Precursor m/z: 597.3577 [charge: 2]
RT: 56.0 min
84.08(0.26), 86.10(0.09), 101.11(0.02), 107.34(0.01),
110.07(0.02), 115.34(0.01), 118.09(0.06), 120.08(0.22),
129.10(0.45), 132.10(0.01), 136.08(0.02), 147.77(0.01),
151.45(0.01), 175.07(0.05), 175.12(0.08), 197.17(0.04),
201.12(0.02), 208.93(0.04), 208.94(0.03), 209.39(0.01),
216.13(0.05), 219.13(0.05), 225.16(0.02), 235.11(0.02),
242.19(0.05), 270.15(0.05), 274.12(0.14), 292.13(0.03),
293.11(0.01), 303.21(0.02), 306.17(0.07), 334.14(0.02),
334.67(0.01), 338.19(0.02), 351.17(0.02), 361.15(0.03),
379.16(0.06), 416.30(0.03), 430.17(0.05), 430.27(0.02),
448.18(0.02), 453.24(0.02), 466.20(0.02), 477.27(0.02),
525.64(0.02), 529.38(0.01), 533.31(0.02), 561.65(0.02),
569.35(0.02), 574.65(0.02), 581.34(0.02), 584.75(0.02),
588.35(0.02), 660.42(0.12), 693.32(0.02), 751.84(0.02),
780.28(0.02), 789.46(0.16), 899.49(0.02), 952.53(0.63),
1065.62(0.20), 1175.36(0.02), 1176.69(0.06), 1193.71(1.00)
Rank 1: KLYEMILKR - near certain
Modifications: none
Formula: C55H96N14O13S
Calculated mass: 1192.7002 Da
Error: +0.5 ppm
Bond coverage: 8 of 8
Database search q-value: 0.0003
Protein: ADP-ribosylation factor-like protein 4C (ARL4C, P56559)
Residues: 174-182
Taxon: Homo sapiens
Precursor neutral mass: 1192.701 Da
Stretches of unproven order: none
Identified fragments: [(175.12, "y1"), (303.21, "y2"), (416.30, "y3"), (529.38, "y4"), (660.42, "y5"), (789.46, "y6"), (952.53, "y7"), (1065.62, "y8"), (533.31, "y8(2+)"), (242.19, "b2"), (225.16, "b2-17"), (101.11, "a1"), (588.35, "precursor-18(2+)"), (1193.71, "precursor"), (84.08, "K-17 immonium"), (86.10, "L/I immonium"), (136.08, "Y immonium")]

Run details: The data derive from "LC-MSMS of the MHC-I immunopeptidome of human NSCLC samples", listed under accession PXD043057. Species: Homo sapiens. Experimental condition: material: lung tumor tissue; clinical group: non-small cell lung carcinoma; extract: MHC class I immunoprecipitation (W6/32), eluted peptides. The peptides under study were measured in the absence of a protease digestion step. These spectra were measured on orbitrap.